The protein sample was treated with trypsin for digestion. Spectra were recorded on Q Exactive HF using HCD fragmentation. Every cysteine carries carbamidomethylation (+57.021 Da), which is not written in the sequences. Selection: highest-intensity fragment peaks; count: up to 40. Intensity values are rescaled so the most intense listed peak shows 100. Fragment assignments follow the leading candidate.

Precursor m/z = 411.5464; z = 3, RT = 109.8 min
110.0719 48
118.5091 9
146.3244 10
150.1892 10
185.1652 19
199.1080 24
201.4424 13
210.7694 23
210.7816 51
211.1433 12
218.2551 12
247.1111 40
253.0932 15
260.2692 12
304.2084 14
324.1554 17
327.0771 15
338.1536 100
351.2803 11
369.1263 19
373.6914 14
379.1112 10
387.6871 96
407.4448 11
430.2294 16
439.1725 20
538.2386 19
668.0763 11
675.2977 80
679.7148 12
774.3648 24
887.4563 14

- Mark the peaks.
  247.1111 is y2 +PM, 253.0932 is b2 +DH, 439.1725 is b3 +W, 538.2386 is b4 +V, 675.2977 is b5 +H, 338.1536 is b5(2+), 774.3648 is b6 +V, 387.6871 is b6(2+), 887.4563 is b7 +L, 110.0719 is imm H

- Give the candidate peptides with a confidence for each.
  DHWVHVLVPM [confident]

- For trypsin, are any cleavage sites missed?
  None.